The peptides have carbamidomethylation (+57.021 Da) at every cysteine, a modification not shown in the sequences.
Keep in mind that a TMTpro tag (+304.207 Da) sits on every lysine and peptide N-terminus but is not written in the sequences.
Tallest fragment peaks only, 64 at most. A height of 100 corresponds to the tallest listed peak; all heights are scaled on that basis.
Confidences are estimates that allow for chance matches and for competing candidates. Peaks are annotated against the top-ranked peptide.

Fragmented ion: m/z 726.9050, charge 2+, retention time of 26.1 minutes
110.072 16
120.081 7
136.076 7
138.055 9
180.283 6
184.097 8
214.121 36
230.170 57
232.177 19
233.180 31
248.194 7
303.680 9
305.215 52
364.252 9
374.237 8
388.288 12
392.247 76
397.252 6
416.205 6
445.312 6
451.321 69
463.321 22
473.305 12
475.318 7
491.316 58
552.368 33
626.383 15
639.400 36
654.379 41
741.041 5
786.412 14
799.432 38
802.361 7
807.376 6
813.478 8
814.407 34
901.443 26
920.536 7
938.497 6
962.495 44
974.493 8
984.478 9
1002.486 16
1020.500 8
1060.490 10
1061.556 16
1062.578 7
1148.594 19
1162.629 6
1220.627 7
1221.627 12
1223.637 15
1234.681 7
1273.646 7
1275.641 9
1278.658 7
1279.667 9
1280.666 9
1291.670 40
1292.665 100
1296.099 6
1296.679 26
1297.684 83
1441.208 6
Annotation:
y(1) 451.321
y(2) 552.368
y(3) 639.400
y(4) 799.432
y(5) 962.495
y(6) 1061.556
b(1) 392.247
b(2) 491.316
b(3) 654.379
b(4) 814.407
b(5) 901.443
b(6) 1002.486
b(2)-18 473.305
b(6)-18 984.478
a(1) 364.252
a(2) 463.321
a(3) 626.383
a(4) 786.412
a(6) 974.493
Y immonium 136.076
whole tag 305.215
Hits:
  SVYCSTK [99%]
PTMs: only the fixed ones; Formula: C51[13C]14H107N11[15N]4O19S; Precursor mass error: +1.0 ppm; Explained intensity: 48%; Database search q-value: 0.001; From protein: L-xylulose reductase (DCXR, Q7Z4W1); Protein positions: 147-153; Organism: Homo sapiens; Peptide ends: one end was not made by the enzyme; Order taken from the database: none

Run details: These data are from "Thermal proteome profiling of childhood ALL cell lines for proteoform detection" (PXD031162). The material is from Homo sapiens. Recorded for this sample: material: cells; health: childhood B cell precursor acute lymphoblastic leukemia; extract: soluble protein after heat treatment; fraction: 56. The digesting enzyme was trypsin. Measured on Q Exactive HF (HCD).